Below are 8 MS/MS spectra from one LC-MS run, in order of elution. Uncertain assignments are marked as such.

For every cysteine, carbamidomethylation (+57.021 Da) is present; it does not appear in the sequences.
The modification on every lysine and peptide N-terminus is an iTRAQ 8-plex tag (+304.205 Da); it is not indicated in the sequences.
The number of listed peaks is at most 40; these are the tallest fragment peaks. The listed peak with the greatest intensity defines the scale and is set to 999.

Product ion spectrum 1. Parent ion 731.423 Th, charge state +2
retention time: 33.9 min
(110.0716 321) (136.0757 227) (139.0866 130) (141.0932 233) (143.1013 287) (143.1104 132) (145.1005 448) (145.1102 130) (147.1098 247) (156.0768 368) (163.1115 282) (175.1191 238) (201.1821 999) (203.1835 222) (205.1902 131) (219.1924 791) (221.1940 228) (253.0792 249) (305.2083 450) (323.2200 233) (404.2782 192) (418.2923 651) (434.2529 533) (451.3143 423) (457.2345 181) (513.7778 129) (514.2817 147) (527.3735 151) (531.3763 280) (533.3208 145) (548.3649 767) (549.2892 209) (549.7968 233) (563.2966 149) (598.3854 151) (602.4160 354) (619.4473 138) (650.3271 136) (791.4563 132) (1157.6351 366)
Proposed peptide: EESLTFK
Estimated confidence: 90%
Peak annotations:
(110.0716 321) [none] (136.0757 227) [none] (139.0866 130) [none] (141.0932 233) [none] (143.1013 287) [none] (143.1104 132) [none] (145.1005 448) [none] (145.1102 130) [none] (147.1098 247) [none] (156.0768 368) [none] (163.1115 282) [none] (175.1191 238) [none] (201.1821 999) [none] (203.1835 222) [none] (205.1902 131) [none] (219.1924 791) [none] (221.1940 228) [none] (253.0792 249) [none] (305.2083 450) [none] (323.2200 233) [none] (404.2782 192) [none] (418.2923 651) [none] (434.2529 533) [b1] (451.3143 423) [y1] (457.2345 181) [none] (513.7778 129) [none] (514.2817 147) [none] (527.3735 151) [none] (531.3763 280) [none] (533.3208 145) [none] (548.3649 767) [none] (549.2892 209) [none] (549.7968 233) [none] (563.2966 149) [b2] (598.3854 151) [y2] (602.4160 354) [none] (619.4473 138) [none] (650.3271 136) [b3] (791.4563 132) [none] (1157.6351 366) [none]

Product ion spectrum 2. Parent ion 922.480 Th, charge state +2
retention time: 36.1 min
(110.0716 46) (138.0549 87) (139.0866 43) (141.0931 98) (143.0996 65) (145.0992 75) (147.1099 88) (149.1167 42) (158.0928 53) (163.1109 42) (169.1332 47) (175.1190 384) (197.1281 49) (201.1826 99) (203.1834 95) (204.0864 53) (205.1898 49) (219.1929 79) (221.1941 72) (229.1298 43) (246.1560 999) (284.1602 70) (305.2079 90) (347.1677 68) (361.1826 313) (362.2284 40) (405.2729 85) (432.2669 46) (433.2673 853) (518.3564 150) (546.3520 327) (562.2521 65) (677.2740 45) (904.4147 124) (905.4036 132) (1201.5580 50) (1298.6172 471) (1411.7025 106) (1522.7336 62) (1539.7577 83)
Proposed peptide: QLPGPAIQVCEGDR
Estimated confidence: 90%
Peak annotations:
(110.0716 46) [none] (138.0549 87) [none] (139.0866 43) [none] (141.0931 98) [none] (143.0996 65) [none] (145.0992 75) [none] (147.1099 88) [none] (149.1167 42) [none] (158.0928 53) [y1-NH3] (163.1109 42) [none] (169.1332 47) [none] (175.1190 384) [y1] (197.1281 49) [none] (201.1826 99) [none] (203.1834 95) [none] (204.0864 53) [none] (205.1898 49) [none] (219.1929 79) [none] (221.1941 72) [none] (229.1298 43) [none] (246.1560 999) [none] (284.1602 70) [none] (305.2079 90) [none] (347.1677 68) [y3] (361.1826 313) [none] (362.2284 40) [none] (405.2729 85) [a1] (432.2669 46) [none] (433.2673 853) [b1] (518.3564 150) [a2] (546.3520 327) [b2] (562.2521 65) [none] (677.2740 45) [none] (904.4147 124) [none] (905.4036 132) [none] (1201.5580 50) [y11] (1298.6172 471) [y12] (1411.7025 106) [y13] (1522.7336 62) [none] (1539.7577 83) [none]

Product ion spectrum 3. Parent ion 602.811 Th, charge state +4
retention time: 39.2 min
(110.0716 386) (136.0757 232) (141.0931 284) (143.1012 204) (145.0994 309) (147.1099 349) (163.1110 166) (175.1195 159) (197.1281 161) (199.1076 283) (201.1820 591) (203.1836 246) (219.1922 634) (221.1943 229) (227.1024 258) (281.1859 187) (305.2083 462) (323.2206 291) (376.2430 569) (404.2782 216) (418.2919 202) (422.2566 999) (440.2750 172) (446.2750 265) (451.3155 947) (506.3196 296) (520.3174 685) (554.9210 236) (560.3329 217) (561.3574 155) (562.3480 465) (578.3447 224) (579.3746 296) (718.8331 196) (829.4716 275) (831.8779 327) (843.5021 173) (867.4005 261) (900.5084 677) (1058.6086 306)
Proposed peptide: VSSIQDKFEM[Oxidation]EGEER
Estimated confidence: 60%
Also possible: another sequence or form (40%)
Peak annotations:
(110.0716 386) [none] (136.0757 232) [none] (141.0931 284) [none] (143.1012 204) [none] (145.0994 309) [none] (147.1099 349) [none] (163.1110 166) [none] (175.1195 159) [y1] (197.1281 161) [none] (199.1076 283) [none] (201.1820 591) [none] (203.1836 246) [none] (219.1922 634) [none] (221.1943 229) [none] (227.1024 258) [none] (281.1859 187) [none] (305.2083 462) [none] (323.2206 291) [none] (376.2430 569) [none] (404.2782 216) [b1] (418.2919 202) [none] (422.2566 999) [none] (440.2750 172) [none] (446.2750 265) [none] (451.3155 947) [none] (506.3196 296) [none] (520.3174 685) [none] (554.9210 236) [none] (560.3329 217) [b3-H2O] (561.3574 155) [none] (562.3480 465) [none] (578.3447 224) [b3] (579.3746 296) [none] (718.8331 196) [none] (829.4716 275) [none] (831.8779 327) [none] (843.5021 173) [none] (867.4005 261) [none] (900.5084 677) [none] (1058.6086 306) [none]

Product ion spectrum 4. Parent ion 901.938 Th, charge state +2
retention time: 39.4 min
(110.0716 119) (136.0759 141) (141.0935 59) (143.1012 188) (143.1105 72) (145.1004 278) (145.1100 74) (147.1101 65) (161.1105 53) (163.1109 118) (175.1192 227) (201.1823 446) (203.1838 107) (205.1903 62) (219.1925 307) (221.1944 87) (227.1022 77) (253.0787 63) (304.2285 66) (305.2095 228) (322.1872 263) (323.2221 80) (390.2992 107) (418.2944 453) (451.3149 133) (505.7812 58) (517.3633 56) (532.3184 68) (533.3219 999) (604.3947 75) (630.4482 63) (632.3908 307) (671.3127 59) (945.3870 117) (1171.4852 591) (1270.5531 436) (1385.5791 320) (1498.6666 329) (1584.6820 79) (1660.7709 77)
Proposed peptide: IDVPENCGYEFR
Estimated confidence: 99%
Peak annotations:
(110.0716 119) [none] (136.0759 141) [Imm-Y] (141.0935 59) [none] (143.1012 188) [none] (143.1105 72) [none] (145.1004 278) [none] (145.1100 74) [none] (147.1101 65) [none] (161.1105 53) [none] (163.1109 118) [none] (175.1192 227) [y1] (201.1823 446) [none] (203.1838 107) [none] (205.1903 62) [none] (219.1925 307) [none] (221.1944 87) [none] (227.1022 77) [internal PE] (253.0787 63) [none] (304.2285 66) [none] (305.2095 228) [tag ion] (322.1872 263) [y2] (323.2221 80) [none] (390.2992 107) [a1] (418.2944 453) [b1] (451.3149 133) [none] (505.7812 58) [none] (517.3633 56) [none] (532.3184 68) [none] (533.3219 999) [b2] (604.3947 75) [a3] (630.4482 63) [none] (632.3908 307) [b3] (671.3127 59) [y5] (945.3870 117) [y7] (1171.4852 591) [y9] (1270.5531 436) [y10] (1385.5791 320) [y11] (1498.6666 329) [none] (1584.6820 79) [none] (1660.7709 77) [none]

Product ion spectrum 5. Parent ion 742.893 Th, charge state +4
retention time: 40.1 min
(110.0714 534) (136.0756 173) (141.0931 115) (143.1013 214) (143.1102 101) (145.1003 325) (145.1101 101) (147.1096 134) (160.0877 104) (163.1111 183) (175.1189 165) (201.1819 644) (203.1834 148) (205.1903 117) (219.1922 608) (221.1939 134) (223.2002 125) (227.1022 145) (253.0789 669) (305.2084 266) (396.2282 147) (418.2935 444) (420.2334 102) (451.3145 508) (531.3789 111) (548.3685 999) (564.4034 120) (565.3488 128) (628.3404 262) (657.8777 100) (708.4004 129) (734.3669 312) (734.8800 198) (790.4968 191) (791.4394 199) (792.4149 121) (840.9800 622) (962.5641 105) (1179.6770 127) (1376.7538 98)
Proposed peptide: SHFGQEEHHIMAVFSHPEIK
Estimated confidence: 60%
Also possible: another sequence or form (40%)
Peak annotations:
(110.0714 534) [Imm-H] (136.0756 173) [none] (141.0931 115) [none] (143.1013 214) [none] (143.1102 101) [none] (145.1003 325) [none] (145.1101 101) [none] (147.1096 134) [none] (160.0877 104) [none] (163.1111 183) [none] (175.1189 165) [none] (201.1819 644) [none] (203.1834 148) [none] (205.1903 117) [none] (219.1922 608) [none] (221.1939 134) [none] (223.2002 125) [none] (227.1022 145) [none] (253.0789 669) [none] (305.2084 266) [none] (396.2282 147) [none] (418.2935 444) [none] (420.2334 102) [none] (451.3145 508) [y1] (531.3789 111) [none] (548.3685 999) [none] (564.4034 120) [y2] (565.3488 128) [none] (628.3404 262) [none] (657.8777 100) [y9-NH3++] (708.4004 129) [none] (734.3669 312) [none] (734.8800 198) [none] (790.4968 191) [y4] (791.4394 199) [none] (792.4149 121) [none] (840.9800 622) [none] (962.5641 105) [none] (1179.6770 127) [none] (1376.7538 98) [none]

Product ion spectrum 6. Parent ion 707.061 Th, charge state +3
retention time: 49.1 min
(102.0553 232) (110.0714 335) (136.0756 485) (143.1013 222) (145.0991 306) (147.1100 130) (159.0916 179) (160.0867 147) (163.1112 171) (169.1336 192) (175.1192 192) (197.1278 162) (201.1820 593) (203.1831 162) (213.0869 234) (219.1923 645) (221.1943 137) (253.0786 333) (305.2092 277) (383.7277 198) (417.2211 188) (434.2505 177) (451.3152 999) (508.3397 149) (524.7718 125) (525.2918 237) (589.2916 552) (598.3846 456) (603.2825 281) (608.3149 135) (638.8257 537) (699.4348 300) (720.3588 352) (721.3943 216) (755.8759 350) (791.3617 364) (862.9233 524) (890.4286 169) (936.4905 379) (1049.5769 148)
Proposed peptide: ESSITNLEELTFK
Estimated confidence: 99%
Peak annotations:
(102.0553 232) [Imm-E] (110.0714 335) [none] (136.0756 485) [none] (143.1013 222) [none] (145.0991 306) [none] (147.1100 130) [none] (159.0916 179) [none] (160.0867 147) [none] (163.1112 171) [none] (169.1336 192) [none] (175.1192 192) [none] (197.1278 162) [none] (201.1820 593) [none] (203.1831 162) [none] (213.0869 234) [none] (219.1923 645) [none] (221.1943 137) [none] (253.0786 333) [none] (305.2092 277) [tag ion] (383.7277 198) [none] (417.2211 188) [none] (434.2505 177) [b1] (451.3152 999) [y1] (508.3397 149) [none] (524.7718 125) [none] (525.2918 237) [none] (589.2916 552) [none] (598.3846 456) [y2] (603.2825 281) [none] (608.3149 135) [b3] (638.8257 537) [none] (699.4348 300) [y3] (720.3588 352) [none] (721.3943 216) [b4] (755.8759 350) [none] (791.3617 364) [none] (862.9233 524) [none] (890.4286 169) [none] (936.4905 379) [b6] (1049.5769 148) [b7]
Likely co-fragmented peptide: QTFETHEVYAVDVIVSTGEGQGR, 4+, precursor 707.36. Ions: 175.1192 y1 | 417.2211 y4 | 603.2825 y6 | 791.3617 y8 | 890.4286 y9

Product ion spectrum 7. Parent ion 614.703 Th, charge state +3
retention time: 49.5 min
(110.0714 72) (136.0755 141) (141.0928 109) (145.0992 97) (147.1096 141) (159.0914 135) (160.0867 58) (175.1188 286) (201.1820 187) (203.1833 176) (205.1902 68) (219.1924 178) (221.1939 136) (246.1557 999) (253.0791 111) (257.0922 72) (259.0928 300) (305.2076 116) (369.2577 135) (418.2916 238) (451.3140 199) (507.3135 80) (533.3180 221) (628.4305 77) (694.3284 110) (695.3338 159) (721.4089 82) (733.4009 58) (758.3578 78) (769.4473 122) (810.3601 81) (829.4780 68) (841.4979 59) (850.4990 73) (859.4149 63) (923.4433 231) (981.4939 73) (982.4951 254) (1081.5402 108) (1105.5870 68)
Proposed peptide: KFEAVEEILR
Estimated confidence: 90%
Peak annotations:
(110.0714 72) [none] (136.0755 141) [none] (141.0928 109) [none] (145.0992 97) [none] (147.1096 141) [none] (159.0914 135) [none] (160.0867 58) [none] (175.1188 286) [y1] (201.1820 187) [none] (203.1833 176) [none] (205.1902 68) [none] (219.1924 178) [none] (221.1939 136) [none] (246.1557 999) [none] (253.0791 111) [none] (257.0922 72) [none] (259.0928 300) [none] (305.2076 116) [none] (369.2577 135) [b1++] (418.2916 238) [none] (451.3140 199) [none] (507.3135 80) [b3++] (533.3180 221) [none] (628.4305 77) [none] (694.3284 110) [none] (695.3338 159) [none] (721.4089 82) [b7++] (733.4009 58) [none] (758.3578 78) [none] (769.4473 122) [none] (810.3601 81) [none] (829.4780 68) [y7] (841.4979 59) [none] (850.4990 73) [none] (859.4149 63) [none] (923.4433 231) [none] (981.4939 73) [none] (982.4951 254) [none] (1081.5402 108) [none] (1105.5870 68) [y9]

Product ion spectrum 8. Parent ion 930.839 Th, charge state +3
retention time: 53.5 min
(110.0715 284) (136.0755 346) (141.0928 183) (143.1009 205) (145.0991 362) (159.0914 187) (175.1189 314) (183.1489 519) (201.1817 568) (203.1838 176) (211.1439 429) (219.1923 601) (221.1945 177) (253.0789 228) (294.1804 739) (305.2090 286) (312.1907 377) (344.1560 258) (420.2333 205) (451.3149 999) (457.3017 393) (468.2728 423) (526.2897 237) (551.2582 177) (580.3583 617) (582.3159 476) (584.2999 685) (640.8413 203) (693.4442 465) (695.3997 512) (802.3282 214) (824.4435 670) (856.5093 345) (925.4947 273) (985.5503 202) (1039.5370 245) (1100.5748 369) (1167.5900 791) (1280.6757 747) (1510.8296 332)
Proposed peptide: YNIETNQLPLTVDEYLEK
Estimated confidence: 99%
Peak annotations:
(110.0715 284) [none] (136.0755 346) [Imm-Y] (141.0928 183) [none] (143.1009 205) [none] (145.0991 362) [none] (159.0914 187) [none] (175.1189 314) [none] (183.1489 519) [internal LP-CO] (201.1817 568) [none] (203.1838 176) [none] (211.1439 429) [internal LP] (219.1923 601) [none] (221.1945 177) [none] (253.0789 228) [none] (294.1804 739) [internal PLT-H2O] (305.2090 286) [none] (312.1907 377) [internal PLT] (344.1560 258) [internal TNQ] (420.2333 205) [none] (451.3149 999) [y1] (457.3017 393) [none] (468.2728 423) [b1] (526.2897 237) [internal PLTVD] (551.2582 177) [none] (580.3583 617) [y2] (582.3159 476) [b2] (584.2999 685) [none] (640.8413 203) [none] (693.4442 465) [y3] (695.3997 512) [b3] (802.3282 214) [none] (824.4435 670) [b4] (856.5093 345) [y4] (925.4947 273) [b5] (985.5503 202) [y5] (1039.5370 245) [b6] (1100.5748 369) [y6] (1167.5900 791) [b7] (1280.6757 747) [b8] (1510.8296 332) [y10]

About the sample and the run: The sample was prepared from Penaeus vannamei. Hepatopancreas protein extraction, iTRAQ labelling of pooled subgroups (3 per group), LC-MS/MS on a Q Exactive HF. The sample: material: hepatopancreas; treatment: white spot syndrome virus infection; time: 12 h post infection. The protease used was trypsin. Run on Q Exactive HF.